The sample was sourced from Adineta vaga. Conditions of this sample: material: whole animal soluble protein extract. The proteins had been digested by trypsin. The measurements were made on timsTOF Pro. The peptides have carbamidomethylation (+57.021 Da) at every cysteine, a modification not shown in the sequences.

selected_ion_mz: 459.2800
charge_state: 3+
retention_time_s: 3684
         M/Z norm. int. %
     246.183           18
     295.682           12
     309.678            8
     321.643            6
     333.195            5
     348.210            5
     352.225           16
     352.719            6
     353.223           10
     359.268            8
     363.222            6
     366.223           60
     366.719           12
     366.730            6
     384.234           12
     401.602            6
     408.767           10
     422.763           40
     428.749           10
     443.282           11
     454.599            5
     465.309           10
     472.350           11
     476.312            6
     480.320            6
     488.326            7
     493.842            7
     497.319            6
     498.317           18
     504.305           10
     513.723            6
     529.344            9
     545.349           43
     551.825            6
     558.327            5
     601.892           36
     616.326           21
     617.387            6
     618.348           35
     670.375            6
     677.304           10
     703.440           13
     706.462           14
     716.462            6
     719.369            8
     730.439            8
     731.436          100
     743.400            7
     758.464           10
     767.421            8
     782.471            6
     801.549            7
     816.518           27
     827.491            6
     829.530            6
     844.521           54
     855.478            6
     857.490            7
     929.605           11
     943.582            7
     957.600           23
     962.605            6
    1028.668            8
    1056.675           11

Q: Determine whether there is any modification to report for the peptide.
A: Yes, it is modified: acetylation on the N-terminus.

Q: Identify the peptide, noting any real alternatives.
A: [Acetyl]-MLNIRPHLLVK (firm, 99%)

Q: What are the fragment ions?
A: 246.183 y2; 359.268 y3; 472.350 y4; 706.462 y6; 488.326 y8++; 545.349 y9++; 601.892 y10++; 670.375 b5; 767.421 b6

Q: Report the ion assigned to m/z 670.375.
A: The peak at m/z 670.375 belongs to b5, i.e. the first 5 residues (MLNIR), charge 1+.

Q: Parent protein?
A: GDT1 family protein (EDS130_LOCUS31990, A0A814UEG7, Adineta ricciae), residues 1 to 11; the same sequence is also encoded elsewhere (other genes: 1).

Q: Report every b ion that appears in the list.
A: b5 and b6.

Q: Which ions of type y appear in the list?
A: y2, y3, y4, y6, y8, y9 and y10.